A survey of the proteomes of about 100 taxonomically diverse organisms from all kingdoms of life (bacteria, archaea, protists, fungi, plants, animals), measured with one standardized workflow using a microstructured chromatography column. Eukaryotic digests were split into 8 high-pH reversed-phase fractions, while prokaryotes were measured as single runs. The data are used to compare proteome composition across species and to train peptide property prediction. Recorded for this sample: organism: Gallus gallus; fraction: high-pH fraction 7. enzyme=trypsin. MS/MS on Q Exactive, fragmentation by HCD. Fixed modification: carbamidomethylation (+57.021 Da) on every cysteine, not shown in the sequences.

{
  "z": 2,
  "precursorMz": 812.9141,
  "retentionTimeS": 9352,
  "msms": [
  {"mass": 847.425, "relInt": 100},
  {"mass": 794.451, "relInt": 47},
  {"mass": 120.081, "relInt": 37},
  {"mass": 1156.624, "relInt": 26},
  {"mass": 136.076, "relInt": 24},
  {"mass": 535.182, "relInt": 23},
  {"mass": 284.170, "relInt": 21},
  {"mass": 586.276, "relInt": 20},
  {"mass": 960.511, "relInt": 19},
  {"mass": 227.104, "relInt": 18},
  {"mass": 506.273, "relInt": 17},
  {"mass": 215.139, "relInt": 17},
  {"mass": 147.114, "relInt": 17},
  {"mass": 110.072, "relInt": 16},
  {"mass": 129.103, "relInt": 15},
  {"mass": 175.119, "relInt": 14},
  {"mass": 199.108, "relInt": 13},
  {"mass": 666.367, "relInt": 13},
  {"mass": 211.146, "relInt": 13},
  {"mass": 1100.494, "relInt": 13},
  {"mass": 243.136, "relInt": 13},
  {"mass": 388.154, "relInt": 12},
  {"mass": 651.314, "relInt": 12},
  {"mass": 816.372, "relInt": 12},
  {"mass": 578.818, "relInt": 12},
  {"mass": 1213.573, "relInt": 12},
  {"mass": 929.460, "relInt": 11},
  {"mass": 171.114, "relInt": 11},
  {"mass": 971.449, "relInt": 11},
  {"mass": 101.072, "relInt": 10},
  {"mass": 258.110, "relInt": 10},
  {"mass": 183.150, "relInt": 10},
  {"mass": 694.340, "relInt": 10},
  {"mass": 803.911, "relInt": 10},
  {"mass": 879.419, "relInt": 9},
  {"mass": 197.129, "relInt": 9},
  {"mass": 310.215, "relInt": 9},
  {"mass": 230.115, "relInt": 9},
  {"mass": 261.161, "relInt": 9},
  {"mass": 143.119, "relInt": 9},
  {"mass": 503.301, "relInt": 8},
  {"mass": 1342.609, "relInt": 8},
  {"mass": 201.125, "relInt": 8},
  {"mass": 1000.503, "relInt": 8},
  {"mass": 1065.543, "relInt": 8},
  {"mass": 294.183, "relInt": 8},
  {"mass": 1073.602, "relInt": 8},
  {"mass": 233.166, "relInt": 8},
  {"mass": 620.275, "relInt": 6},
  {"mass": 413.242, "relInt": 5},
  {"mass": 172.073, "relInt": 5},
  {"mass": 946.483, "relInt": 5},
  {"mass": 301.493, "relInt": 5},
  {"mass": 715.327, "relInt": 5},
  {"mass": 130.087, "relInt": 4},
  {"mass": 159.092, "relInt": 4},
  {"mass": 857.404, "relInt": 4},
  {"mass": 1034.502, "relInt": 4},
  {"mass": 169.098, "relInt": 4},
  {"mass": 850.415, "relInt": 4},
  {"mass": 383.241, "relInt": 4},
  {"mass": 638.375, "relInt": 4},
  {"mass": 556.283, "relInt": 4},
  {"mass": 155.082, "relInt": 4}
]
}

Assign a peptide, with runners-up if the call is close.
QEFM[Oxidation]ILPVGADNFK
Est. probability: 0.90
Lower-ranked matches: -

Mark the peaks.
120.081,imm. F
535.182,b4-NH3
960.511,y9
147.114,y1
129.103,y1-H2O
388.154,b3-NH3
651.314,y6
101.072,a1
258.110,b2
803.911,precursor-H2O++
310.215,int(LPV)
230.115,a2
294.183,y2
1073.602,y10
130.087,y1-NH3